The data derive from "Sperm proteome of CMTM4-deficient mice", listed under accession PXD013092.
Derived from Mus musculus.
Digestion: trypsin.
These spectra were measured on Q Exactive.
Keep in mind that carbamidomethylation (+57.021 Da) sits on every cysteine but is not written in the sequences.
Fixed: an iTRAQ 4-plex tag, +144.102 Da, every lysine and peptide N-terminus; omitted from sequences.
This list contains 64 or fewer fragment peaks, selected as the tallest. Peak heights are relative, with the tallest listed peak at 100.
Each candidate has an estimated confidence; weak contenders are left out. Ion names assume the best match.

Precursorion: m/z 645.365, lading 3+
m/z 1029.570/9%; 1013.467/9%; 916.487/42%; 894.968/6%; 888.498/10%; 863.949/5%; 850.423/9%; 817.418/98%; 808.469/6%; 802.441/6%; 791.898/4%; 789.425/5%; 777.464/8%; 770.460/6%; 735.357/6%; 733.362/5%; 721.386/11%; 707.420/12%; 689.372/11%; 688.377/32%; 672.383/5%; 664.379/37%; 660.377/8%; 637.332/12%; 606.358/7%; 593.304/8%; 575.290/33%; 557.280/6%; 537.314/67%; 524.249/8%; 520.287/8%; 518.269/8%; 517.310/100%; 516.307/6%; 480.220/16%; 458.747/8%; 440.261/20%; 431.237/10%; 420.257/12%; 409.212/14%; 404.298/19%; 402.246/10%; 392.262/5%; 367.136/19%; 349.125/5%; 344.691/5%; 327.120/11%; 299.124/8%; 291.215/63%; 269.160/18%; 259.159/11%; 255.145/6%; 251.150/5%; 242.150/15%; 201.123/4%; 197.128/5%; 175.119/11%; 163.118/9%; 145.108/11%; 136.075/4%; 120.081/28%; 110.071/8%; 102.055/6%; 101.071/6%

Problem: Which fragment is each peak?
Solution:
  291.22 y1+
  420.26 y2+
  517.31 y3+
  259.16 y3++
  664.38 y4+
  777.46 y5+
  431.24 b3+
  518.27 b4+
  575.29 b5+
  688.38 b6+
  817.42 b7+
  916.49 b8+
  1029.57 b9+
  402.25 y2-H2O+
  888.50 y6-NH3+
  557.28 b5-H2O+
  660.38 a6+
  789.43 a7+
  242.15 internal IQ
  101.07 imm. Q
  102.06 imm. E
  120.08 imm. F
  145.11 intact tag

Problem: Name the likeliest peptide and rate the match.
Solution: SQASGIEVIQLFPEK
Match probability: 99%

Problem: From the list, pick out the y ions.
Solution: y1, y2, y3, y4 and y5.

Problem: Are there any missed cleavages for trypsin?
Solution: None present.

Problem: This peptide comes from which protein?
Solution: Apoptosis-inducing factor 1, mitochondrial (Aifm1, Q9Z0X1), residues 322 to 336.

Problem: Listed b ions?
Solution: b3, b4, b5, b6, b7, b8 and b9.